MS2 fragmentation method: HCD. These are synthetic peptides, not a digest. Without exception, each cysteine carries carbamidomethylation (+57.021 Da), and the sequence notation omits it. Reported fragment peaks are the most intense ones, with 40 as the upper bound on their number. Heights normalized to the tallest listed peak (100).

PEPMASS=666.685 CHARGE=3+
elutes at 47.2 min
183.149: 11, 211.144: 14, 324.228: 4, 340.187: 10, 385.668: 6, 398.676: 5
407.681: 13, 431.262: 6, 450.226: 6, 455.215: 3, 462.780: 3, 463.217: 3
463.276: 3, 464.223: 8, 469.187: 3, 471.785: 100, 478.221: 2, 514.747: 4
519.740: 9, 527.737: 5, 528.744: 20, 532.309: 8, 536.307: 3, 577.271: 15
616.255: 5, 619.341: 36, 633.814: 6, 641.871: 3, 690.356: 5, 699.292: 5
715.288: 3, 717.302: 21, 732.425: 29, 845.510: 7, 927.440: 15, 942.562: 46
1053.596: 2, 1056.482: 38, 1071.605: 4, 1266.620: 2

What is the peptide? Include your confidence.
MEHAFTPLEPLLSTGNLK
Reliability: 99%

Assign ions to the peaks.
183.149 [int. PL-28] | 211.144 [int. PL] | 324.228 [int. PLL] | 340.187 [int. PLE] | 398.676 [b7-18^2+] | 407.681 [b7^2+] | 431.262 [y4] | 455.215 [b8-18^2+] | 462.780 [y9-18^2+] | 463.276 [y9-17^2+] | 464.223 [b8^2+] | 469.187 [b4] | 471.785 [y9^2+] | 519.740 [b9-18^2+] | 528.744 [b9^2+] | 532.309 [y5] | 536.307 [y10^2+] | 577.271 [b10^2+] | 616.255 [b5] | 619.341 [y6] | 633.814 [b11^2+] | 690.356 [b12^2+] | 699.292 [b6-18] | 717.302 [b6] | 732.425 [y7] | 845.510 [y8] | 927.440 [b8] | 942.562 [y9] | 1053.596 [y10-18] | 1056.482 [b9] | 1071.605 [y10] | 1266.620 [b11]

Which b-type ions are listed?
b4, b5, b6, b7, b8, b9, b10, b11 and b12.

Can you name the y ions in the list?
y4, y5, y6, y7, y8, y9 and y10.

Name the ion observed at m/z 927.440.
m/z 927.440 represents b8, namely the first 8 residues (MEHAFTPL), charge 1+.

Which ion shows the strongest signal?
The peak at m/z 471.785 is the ion y9^2+, which here means the last 9 residues (PLLSTGNLK), charge 2+.